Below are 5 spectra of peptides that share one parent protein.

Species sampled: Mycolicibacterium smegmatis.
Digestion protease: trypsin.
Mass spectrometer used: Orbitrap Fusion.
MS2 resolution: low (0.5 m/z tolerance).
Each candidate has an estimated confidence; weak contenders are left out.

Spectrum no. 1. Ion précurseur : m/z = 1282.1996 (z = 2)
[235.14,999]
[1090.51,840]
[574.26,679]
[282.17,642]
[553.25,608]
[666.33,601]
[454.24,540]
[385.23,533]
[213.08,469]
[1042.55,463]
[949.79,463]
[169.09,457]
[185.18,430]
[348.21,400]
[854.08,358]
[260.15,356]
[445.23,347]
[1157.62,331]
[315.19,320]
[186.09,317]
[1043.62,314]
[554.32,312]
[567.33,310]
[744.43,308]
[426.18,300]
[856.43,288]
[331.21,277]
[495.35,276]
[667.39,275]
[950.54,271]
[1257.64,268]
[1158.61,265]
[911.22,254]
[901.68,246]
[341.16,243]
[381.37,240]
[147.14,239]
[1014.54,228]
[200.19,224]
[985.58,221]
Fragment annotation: 147.14 [y1], 260.15 [y2], 331.21 [y3], 445.23 [y4], 574.26 [y5], 744.43 [y7], 1042.55 [y11], 1157.62 [y12], 949.79 [y18++], 1090.51 [y21++], 213.08 [b2], 385.23 [b4], 553.25 [b6], 666.33 [b7], 854.08 [b17++], 185.18 [a2], 454.24 [a5], 985.58 [y10 or a10], 667.39 [b7 13C], 1043.62 [y11 13C], 1158.61 [y12 13C]
Likeliest peptide: VLGDPALPHLFFVDGGALAVENALK (99%)

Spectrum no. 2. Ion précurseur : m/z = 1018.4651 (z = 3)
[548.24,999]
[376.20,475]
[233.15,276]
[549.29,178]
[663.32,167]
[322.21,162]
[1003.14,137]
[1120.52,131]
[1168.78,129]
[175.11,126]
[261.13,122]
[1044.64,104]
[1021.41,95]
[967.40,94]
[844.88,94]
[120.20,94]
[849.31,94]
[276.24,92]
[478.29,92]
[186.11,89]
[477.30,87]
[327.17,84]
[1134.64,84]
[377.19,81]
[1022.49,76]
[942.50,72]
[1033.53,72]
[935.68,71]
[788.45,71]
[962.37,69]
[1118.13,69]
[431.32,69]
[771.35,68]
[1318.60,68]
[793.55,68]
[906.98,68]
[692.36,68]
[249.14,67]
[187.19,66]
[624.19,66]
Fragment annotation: 175.11 [y1], 322.21 [y2], 548.24 [y4], 663.32 [y5], 849.31 [y7], 962.37 [y8], 1033.53 [y9], 788.45 [y14++], 844.88 [y15++], 1003.14 [y19++], 261.13 [b2], 376.20 [b3], 233.15 [a2], 1021.41 [a8], 967.40 [y18++ or b17++], 1120.52 [y10 or b9], 377.19 [b3 13C], 549.29 [y4 13C]
Likeliest peptide: FLDMFTFFASSALGM(+15.99)NHSALADDPEFR (99%)

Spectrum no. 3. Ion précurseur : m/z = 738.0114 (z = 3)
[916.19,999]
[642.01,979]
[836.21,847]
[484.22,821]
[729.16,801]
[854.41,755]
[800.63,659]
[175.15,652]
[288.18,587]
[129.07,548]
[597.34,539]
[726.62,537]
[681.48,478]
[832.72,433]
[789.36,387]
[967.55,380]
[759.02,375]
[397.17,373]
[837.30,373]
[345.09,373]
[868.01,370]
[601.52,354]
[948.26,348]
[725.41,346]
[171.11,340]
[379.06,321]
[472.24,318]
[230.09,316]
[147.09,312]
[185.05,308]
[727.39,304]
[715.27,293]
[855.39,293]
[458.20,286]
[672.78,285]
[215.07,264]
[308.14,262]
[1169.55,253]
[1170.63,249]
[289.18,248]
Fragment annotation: 175.15 [y1], 288.18 [y2], 472.24 [y4], 642.01 [y11++], 715.27 [y12++], 759.02 [y13++], 832.72 [y14++], 868.01 [y15++], 948.26 [y16++], 681.48 [y17+++], 171.11 [b2]
Likeliest peptide: GLM(+15.99)C(+57.02)AFSM(+15.99)PTPEDRDALIR (99%)

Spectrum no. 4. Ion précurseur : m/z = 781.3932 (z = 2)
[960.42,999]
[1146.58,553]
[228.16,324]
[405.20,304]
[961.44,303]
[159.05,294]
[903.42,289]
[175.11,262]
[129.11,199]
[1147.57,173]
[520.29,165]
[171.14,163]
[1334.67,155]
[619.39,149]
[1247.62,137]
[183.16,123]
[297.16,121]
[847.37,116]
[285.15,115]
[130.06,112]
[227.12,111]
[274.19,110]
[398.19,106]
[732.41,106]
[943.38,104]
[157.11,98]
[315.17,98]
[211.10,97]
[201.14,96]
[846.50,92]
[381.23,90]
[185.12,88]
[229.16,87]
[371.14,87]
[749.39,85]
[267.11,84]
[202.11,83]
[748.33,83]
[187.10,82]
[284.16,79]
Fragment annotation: 175.11 [y1], 274.19 [y2], 405.20 [y3], 520.29 [y4], 619.39 [y5], 732.41 [y6], 846.50 [y7], 903.42 [y8], 960.42 [y9], 1146.58 [y10], 1247.62 [y11], 1334.67 [y12], 228.16 [b2], 315.17 [b3], 943.38 [b9], 157.11 [y1-H2O], 211.10 [b2-NH3], 297.16 [b3-H2O], 398.19 [b4-H2O], 159.05 [imm(W)], 961.44 [y9 13C], 1147.57 [y10 13C]
Likeliest peptide: INSTWGGNLVDMVR (99%)

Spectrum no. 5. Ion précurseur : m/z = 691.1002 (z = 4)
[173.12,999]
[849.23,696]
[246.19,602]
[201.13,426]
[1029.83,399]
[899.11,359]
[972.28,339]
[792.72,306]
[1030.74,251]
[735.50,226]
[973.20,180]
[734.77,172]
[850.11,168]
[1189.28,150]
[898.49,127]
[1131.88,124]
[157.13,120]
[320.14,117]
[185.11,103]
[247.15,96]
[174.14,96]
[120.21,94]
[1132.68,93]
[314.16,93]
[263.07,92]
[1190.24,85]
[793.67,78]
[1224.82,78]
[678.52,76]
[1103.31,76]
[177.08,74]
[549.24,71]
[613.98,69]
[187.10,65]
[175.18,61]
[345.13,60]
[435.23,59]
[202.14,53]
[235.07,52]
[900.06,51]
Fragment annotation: 246.19 [y2], 549.24 [y10++], 613.98 [y11++], 678.52 [y12++], 734.77 [y13++], 792.72 [y14++], 849.23 [y15++], 898.49 [y16++], 972.28 [y17++], 1029.83 [y18++], 1103.31 [y19++], 1131.88 [y20++], 1189.28 [y21++], 1224.82 [y22++], 201.13 [b2], 314.16 [b3], 157.13 [y1-H2O], 173.12 [a2], 120.21 [imm(F)]
Likeliest peptide: SILADGFDFVLDLEESRGSHLVDAR (99%)

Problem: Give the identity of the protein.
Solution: L-lysine-epsilon aminotransferase (lat, I7FH82).

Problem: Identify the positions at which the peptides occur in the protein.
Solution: SILADGFDFVLDLEESRGSHLVDAR (33-57), FLDMFTFFASSALGMNHSALADDPEFR (62-88), VLGDPALPHLFFVDGGALAVENALK (119-143), INSTWGGNLVDMVR (333-346), GLMCAFSMPTPEDRDALIR (392-410).

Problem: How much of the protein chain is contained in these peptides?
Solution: Residues covered: 110; residues in the protein: 454; coverage: 24%.